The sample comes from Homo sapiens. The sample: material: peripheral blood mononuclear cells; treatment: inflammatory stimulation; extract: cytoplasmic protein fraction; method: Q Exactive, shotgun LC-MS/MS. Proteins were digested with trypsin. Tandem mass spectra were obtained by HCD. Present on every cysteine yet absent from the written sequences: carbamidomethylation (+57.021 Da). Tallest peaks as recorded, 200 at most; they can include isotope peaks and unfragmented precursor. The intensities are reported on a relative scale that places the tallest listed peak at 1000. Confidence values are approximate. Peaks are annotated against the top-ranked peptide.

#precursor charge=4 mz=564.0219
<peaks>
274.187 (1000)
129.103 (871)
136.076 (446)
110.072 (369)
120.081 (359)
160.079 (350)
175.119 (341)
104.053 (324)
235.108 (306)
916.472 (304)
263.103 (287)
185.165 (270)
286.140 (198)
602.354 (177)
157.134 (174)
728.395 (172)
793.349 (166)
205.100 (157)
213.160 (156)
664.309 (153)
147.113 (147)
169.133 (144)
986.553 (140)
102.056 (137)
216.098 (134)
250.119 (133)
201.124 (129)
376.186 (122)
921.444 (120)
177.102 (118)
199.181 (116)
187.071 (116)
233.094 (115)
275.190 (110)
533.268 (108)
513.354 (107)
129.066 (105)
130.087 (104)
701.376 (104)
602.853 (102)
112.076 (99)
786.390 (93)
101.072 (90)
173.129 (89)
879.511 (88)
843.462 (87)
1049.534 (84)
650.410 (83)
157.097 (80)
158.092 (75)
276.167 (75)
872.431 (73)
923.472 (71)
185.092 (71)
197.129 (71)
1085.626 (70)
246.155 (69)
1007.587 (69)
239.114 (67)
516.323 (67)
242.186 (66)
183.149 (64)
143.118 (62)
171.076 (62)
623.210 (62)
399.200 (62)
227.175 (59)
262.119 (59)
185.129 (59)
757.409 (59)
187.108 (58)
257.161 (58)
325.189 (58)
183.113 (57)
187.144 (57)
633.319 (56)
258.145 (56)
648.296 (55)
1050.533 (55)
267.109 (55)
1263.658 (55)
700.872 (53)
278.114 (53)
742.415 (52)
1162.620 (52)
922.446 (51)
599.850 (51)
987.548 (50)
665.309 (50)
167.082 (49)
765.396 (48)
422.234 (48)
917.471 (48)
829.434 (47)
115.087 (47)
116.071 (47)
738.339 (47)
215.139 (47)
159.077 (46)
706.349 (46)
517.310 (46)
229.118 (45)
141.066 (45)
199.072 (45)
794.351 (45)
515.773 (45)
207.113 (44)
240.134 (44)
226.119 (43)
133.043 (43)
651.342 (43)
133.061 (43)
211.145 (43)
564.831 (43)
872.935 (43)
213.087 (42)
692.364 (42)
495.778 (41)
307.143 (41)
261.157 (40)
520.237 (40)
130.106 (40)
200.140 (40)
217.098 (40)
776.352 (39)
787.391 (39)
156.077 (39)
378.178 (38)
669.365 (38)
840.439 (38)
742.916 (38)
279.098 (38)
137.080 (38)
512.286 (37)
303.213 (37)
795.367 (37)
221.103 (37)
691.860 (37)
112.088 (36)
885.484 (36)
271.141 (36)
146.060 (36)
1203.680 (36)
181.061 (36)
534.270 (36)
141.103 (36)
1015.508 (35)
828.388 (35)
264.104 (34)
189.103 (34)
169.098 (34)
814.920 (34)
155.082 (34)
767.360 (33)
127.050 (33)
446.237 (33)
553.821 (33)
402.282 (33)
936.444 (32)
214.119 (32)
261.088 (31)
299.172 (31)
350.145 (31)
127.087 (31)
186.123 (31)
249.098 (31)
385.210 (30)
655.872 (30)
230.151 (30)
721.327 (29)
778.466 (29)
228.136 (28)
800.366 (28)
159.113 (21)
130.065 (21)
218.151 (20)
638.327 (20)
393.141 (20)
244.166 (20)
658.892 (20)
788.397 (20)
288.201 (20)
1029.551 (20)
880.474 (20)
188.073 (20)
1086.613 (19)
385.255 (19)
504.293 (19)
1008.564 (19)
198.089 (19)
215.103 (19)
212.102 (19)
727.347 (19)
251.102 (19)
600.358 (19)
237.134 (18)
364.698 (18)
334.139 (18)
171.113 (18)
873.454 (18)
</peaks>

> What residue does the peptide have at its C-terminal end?
The residue is arginine (R).

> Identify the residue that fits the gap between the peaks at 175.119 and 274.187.
With a residue mass of 99.068, valine (V) matches the gap of 99.068.

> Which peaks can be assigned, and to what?
immonium E 102.06
immonium M 104.05
immonium H 110.07
immonium R-NH3 112.09
immonium Y 136.08
immonium Y M+1 137.08
y1-NH3 158.09
y1 175.12
a2 205.10
b2 233.09
y2-NH3 257.16
y2 274.19
y2 M+1 275.19
NYD internal 393.14
y4 446.24
y5 533.27
y5 M+1 534.27
y6 664.31
y6 M+1 665.31
y12-H2O^2 691.86
y12-NH3^2 692.36
y12^2 700.87
y13^2 765.40
b13-H2O^2 786.39
y7 793.35
y7 M+1 794.35
y14^2 814.92
y15^2 872.43
y15^2 M+1 872.94
y8 921.44
y8 M+1 922.45
y9 1049.53
y9 M+1 1050.53
y10 1162.62
y11 1263.66

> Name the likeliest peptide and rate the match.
{"MTNYDVEHTIKKEMSGDVR": "almost certain"}

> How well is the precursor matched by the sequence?
Calc. m/z 564.0214, error +0.9 ppm.

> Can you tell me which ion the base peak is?
m/z 274.187 is identified as y2, representing the last 2 residues (VR), charge 1+.